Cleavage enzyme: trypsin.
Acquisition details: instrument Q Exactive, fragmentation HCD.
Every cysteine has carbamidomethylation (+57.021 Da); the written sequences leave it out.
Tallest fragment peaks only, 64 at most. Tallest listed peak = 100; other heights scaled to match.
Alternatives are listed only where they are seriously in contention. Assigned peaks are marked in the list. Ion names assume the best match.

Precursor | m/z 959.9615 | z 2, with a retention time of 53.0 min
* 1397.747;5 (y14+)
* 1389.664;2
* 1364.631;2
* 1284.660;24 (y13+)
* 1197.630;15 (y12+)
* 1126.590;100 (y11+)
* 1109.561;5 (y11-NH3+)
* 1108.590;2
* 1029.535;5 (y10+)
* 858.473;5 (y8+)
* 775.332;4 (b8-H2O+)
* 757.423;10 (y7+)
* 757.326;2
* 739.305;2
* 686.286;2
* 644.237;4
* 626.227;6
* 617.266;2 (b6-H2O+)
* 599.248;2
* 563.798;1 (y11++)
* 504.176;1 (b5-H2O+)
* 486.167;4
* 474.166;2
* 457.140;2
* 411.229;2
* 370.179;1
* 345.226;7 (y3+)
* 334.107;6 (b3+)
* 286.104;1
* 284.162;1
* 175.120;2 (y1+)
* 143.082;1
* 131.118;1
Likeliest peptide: SMDSTLSAPGNTPSLDAVR (99%)
Calculated mass: 1917.9102 Da; Matched intensity: 83%; Cleavages seen: 10 of 18; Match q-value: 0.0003; Observed mass: 1917.908 Da; Order not fixed by the main ion series: S1-D3, S4-T5, G10-N11, P13-D16, A17-V18